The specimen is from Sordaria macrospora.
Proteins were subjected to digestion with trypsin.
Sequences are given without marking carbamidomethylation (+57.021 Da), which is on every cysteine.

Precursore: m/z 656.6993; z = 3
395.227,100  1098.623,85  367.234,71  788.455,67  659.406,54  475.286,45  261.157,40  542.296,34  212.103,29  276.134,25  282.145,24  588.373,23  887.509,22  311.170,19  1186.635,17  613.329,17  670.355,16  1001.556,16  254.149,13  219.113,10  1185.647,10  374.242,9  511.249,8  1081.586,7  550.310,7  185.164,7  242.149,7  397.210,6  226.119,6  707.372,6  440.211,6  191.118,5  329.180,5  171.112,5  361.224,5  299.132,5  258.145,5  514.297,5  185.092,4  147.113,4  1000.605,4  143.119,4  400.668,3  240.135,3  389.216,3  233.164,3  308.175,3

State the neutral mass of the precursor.
Multiplying (m/z − 1.00728) by 3 gives a neutral mass of 1967.076 Da.

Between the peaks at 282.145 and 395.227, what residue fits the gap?
Observed 113.082, residue mass 113.084, matched to leucine or isoleucine (L/I).

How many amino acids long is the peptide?
19 residues.

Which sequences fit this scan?
1. (pyro)-QAVIFAGLSPNVEAITINK (confidence 99%)

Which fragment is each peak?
{"b4": 395.227, "y10": 1098.623, "a4": 367.234, "y7": 788.455, "y6": 659.406, "y4": 475.286, "y2": 261.157, "b5": 542.296, "int(PN)": 212.103, "int(FAG)": 276.134, "b3": 282.145, "y5": 588.373, "y8": 887.509, "int(PNV)": 311.170, "b6": 613.329, "b7": 670.355, "y9": 1001.556, "a3": 254.149, "int(FA)": 219.113, "y11": 1185.647, "y3": 374.242, "int(PNVEA)": 511.249, "b11": 1081.586, "int(AGL)": 242.149, "int(PNVE)": 440.211, "int(FA-CO)": 191.118, "int(TIN)": 329.180, "int(AV)": 171.112, "int(SPN)": 299.132, "int(GLS)": 258.145, "int(SP)": 185.092, "y1": 147.113, "int(AV-CO)": 143.119, "int(GLS-H2O)": 240.135, "int(IFAG)": 389.216}

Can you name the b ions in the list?
b3, b4, b5, b6, b7 and b11.

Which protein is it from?
acetyl-CoA C-acetyltransferase (SMACR_04779, A0A8S9A127), residues 102 to 120.

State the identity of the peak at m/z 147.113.
At m/z 147.113: y1, corresponding to the last residue (K), charge 1+.